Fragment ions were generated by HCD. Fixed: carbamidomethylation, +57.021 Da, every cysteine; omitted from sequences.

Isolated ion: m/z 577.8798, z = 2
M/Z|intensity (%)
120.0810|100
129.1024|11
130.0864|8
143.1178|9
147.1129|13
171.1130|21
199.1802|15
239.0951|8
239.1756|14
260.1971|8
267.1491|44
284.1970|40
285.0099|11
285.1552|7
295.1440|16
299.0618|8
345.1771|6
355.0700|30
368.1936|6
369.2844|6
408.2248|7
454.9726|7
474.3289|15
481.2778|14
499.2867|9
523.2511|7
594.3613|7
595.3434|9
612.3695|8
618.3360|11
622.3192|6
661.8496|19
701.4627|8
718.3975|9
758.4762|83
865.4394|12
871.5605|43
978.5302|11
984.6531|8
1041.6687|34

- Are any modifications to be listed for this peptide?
  Negative.

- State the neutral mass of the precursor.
  Computed: 1153.745 Da. Method: (m/z − 1.00728) × 2.

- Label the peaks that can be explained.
  129.1024,y1-H2O
130.0864,y1-NH3
143.1178,a2
147.1129,y1
171.1130,b2
260.1971,y2
284.1970,b3
285.1552,IGN internal
474.3289,y4
701.4627,y6
758.4762,y7
871.5605,y8
984.6531,y9
1041.6687,y10

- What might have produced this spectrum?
  IGLIGNITLIK
Chance of being right: 99%

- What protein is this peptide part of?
  Gastrin-releasing peptide receptor (GRPR, P30550), residues 53 to 63.

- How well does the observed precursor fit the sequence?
  Since the calculated m/z is 577.8790, the error works out to +1.4 ppm.